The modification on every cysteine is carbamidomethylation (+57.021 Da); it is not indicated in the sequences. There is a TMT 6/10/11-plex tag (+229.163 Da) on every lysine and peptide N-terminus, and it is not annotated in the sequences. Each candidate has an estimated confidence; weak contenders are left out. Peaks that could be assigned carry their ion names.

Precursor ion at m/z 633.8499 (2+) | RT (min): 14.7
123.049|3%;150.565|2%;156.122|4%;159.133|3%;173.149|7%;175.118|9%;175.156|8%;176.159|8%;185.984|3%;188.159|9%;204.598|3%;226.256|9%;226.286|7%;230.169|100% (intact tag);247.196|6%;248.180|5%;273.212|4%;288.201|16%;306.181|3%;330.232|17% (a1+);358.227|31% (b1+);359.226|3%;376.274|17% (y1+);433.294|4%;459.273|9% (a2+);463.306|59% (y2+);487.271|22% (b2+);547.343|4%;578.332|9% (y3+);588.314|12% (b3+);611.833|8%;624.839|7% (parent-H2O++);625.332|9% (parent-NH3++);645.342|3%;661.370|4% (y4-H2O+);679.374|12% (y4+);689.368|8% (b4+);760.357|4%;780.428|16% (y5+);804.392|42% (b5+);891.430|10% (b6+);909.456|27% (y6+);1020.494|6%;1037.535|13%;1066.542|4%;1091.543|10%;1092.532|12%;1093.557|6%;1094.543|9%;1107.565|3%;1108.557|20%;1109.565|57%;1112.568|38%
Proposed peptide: QETTDSK (prob. 99%)
PTMs: only the fixed ones
Elemental formula: C47[13C]8H93N11[15N]2O20
Error: -1.3 ppm
Intensity explained: 57%
Cleavages seen: 6 of 6
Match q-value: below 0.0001
Protein: TATA element modulatory factor (TMF1, P82094)
Residues: 277-283
Protein's organism: Homo sapiens
Observed mass: 1265.685 Da

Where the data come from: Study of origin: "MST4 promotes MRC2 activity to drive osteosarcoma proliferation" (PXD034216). The origin of the sample is Homo sapiens. Sample details: strain: SaOS-2; material: osteosarcoma cells; tmt mix: MST4 overexpression and empty vector control, three replicates each. Peptides were produced with trypsin as the protease. Note that the data were acquired on Orbitrap Fusion with HCD fragmentation.